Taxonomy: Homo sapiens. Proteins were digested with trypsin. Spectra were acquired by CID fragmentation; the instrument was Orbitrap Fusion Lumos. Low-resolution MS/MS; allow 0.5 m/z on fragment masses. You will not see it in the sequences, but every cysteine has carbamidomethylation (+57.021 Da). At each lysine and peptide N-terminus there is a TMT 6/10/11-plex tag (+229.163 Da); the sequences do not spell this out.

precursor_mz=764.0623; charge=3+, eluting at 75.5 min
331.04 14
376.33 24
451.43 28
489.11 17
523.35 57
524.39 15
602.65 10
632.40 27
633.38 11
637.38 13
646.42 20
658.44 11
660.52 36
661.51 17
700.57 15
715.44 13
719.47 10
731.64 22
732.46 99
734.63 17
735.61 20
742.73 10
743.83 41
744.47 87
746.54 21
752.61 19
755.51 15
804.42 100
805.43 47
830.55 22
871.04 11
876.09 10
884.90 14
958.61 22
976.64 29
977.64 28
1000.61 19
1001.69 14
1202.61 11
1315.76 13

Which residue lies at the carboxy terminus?
K (lysine).

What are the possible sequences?
ETGDGDPVSNISQTHFK
Probability: 99%
Alternative assignments: -

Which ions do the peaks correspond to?
y3++ = 331.04, y1 = 376.33, b7++ = 451.43, y6++ = 489.11, y2 = 523.35, y2 iso1 = 524.39, y8++ = 602.65, b4 = 632.40, b4 iso1 = 633.38, y3 = 660.52, y3 iso1 = 661.51, y11++ = 743.83, b6 = 804.42, b6 iso1 = 805.43, b15++ = 884.90, y6 = 976.64, b8 = 1000.61, b8 iso1 = 1001.69

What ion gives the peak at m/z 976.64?
You are looking at y6 at m/z 976.64, which corresponds to the last 6 residues (SQTHFK), charge 1+.